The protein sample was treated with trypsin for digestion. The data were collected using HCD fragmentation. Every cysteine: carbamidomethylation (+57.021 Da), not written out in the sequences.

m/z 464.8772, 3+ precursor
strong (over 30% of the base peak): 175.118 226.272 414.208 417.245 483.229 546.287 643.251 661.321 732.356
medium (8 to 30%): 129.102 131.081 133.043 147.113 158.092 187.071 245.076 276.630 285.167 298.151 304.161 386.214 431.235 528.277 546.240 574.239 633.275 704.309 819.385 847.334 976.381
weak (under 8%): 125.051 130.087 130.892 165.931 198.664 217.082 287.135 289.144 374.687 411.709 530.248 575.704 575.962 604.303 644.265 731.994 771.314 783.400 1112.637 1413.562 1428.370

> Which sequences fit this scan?
#1 RAGECSADELER - near certain, 99%

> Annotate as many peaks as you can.
- imm(C(cam)), 133.043
- y1-NH3, 158.092
- y1, 175.118
- GE internal, 187.071
- DE-CO internal, 217.082
- DE internal, 245.076
- b3, 285.167
- y2-NH3, 287.135
- y2, 304.161
- a4, 386.214
- b4, 414.208
- y3, 417.245
- y4-H2O, 528.277
- a5, 546.240
- y4, 546.287
- b5, 574.239
- y5, 661.321
- y6, 732.356
- y7, 819.385
- b8, 847.334
- b9, 976.381

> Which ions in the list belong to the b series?
b3, b4, b5, b8 and b9.

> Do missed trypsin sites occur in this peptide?
The chain stayed uncut after R1, which makes 1.

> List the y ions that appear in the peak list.
y1, y2, y3, y4, y5, y6 and y7.